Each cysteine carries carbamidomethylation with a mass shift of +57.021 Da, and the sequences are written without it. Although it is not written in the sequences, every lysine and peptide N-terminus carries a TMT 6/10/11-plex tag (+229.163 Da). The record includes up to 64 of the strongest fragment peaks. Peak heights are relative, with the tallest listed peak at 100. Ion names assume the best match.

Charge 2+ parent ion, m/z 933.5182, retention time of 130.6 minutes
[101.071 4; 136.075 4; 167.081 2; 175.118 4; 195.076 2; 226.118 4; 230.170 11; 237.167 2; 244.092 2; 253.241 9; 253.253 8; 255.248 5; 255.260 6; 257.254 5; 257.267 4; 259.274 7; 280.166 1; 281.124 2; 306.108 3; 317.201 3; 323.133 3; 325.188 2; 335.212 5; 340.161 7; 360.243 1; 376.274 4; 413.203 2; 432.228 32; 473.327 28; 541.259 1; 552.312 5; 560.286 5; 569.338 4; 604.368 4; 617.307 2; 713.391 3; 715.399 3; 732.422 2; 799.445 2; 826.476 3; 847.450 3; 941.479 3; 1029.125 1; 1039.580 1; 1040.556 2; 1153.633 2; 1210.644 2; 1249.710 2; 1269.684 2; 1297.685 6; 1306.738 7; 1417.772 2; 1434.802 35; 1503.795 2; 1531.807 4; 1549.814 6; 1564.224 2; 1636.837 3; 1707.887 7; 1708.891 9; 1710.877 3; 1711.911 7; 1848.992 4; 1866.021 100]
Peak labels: 175.118 [y(1) +R]; 569.338 [y(5)]; 713.391 [y(7) +GS]; 826.476 [y(8) +L]; 1039.580 [y(10) +NV]; 1249.710 [y(12) +PL]; 1306.738 [y(13) +G]; 1434.802 [y(14) +Q]; 1549.814 [y(15) +N[Deamidated]]; 317.201 [b(1) +S]; 432.228 [b(2) +N[Deamidated]]; 560.286 [b(3) +Q]; 617.307 [b(4) +G]; 941.479 [b(7) +PLN]; 1040.556 [b(8) +V]; 1153.633 [b(9) +L]; 1210.644 [b(10) +G]; 1297.685 [b(11) +S]; 552.312 [y(5)-17]; 1417.772 [y(14)-17]; 1531.807 [y(15)-18]; 1866.021 [precursor]; 325.188 [internal PLN]; 101.071 [imm Q]; 230.170 [whole tag]
Top hit: SN[Deamidated]QGPLNVLGSPPTVR 99%
Modified residues: deamidation on N2
Formula: C78[13C]4H137N22[15N]O26
Calculated monoisotopic mass: 1865.0210 Da
Species: Mytilus galloprovincialis
Observed mass: 1865.022 Da
Residues whose order the peaks leave open: P5-L6, P12-V15

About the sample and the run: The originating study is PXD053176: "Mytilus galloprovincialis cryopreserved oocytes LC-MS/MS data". The sample was taken from Mytilus galloprovincialis. Sample conditions: material: oocytes; multiplexed conditions: seawater control, DMSO 1.5 M, ethylene glycol 1.5 M, each cryoprotectant with flash freezing or monitored slow freezing; fraction: 5. The digest was prepared with trypsin. Mass spectrometer: LTQ Orbitrap Elite.